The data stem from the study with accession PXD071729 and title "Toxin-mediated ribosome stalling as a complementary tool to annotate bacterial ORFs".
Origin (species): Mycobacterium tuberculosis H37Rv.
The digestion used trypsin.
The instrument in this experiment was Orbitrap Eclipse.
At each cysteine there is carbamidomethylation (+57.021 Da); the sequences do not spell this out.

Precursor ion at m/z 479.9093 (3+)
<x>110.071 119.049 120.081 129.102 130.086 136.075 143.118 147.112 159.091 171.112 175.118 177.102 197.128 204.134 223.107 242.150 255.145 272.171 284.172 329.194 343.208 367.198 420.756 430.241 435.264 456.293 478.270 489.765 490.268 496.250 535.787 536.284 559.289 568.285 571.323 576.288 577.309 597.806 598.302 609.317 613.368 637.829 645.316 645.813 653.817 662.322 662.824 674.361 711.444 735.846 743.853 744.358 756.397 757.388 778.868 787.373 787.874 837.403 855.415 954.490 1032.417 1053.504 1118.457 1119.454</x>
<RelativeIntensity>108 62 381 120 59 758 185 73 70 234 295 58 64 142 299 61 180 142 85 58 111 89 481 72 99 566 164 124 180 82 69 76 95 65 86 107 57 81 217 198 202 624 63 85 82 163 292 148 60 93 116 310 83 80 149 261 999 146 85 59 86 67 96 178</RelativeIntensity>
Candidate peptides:
- YGFDDARPVLER | firm
Molecular formula: C64H96N18O20
Error: +0.9 ppm
Bond coverage: 7 of 11
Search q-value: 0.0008
Source protein: Chorismate synthase (aroC, P9WPY1)
Protein positions: 124-135
Protein's organism: Mycobacterium tuberculosis
Measured neutral mass: 1436.706 Da
Ion assignments:
120.081 Imm-F
136.075 Imm-Y
175.118 y1
420.756 y7(2+)
478.270 y8(2+)
535.787 y9(2+)
536.284 y9(2+) M+1
609.317 y10(2+)
613.368 y5
637.829 y11(2+)